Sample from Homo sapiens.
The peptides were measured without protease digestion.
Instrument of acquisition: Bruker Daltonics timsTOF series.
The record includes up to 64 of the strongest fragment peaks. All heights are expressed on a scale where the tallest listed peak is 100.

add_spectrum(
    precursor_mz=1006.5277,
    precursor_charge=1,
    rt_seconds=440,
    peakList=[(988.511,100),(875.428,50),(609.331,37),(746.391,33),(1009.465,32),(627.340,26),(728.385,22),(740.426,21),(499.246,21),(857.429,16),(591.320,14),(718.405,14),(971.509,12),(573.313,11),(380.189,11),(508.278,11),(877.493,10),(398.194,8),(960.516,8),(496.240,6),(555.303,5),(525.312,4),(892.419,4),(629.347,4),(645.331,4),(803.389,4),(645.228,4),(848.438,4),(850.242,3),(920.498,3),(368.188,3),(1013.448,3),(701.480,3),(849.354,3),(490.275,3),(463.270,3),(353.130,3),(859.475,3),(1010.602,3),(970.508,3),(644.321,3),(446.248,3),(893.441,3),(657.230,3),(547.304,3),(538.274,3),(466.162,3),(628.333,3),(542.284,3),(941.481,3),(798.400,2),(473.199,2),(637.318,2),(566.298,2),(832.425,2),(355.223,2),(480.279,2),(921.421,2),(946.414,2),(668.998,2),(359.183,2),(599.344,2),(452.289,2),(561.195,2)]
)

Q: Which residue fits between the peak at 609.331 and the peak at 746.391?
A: The gap equals 137.060 and corresponds to histidine (H), which has a residue mass of 137.059.

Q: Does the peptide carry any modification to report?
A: No, there is none to report.

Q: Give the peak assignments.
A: p-18 (988.511), b7 (875.428), b5 (609.331), b6 (746.391), y5 (627.340), b6-18 (728.385), y6 (740.426), y4 (499.246), b7-18 (857.429), b5-18 (591.320), b3 (380.189), b4 (508.278), y7 (877.493), y3 (398.194), KTHE internal (496.240), b4-18 (490.275), y7-18 (859.475), y5 iso1 (628.333)

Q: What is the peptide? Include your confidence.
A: {"EHIKTHEL": 0.99}

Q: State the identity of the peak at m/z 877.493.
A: The peak at m/z 877.493 belongs to y7, i.e. the last 7 residues (HIKTHEL), charge 1+.

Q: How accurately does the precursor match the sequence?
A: We calculate m/z 1006.5316, so the error is -3.9 ppm.

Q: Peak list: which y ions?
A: y3, y4, y5, y6 and y7.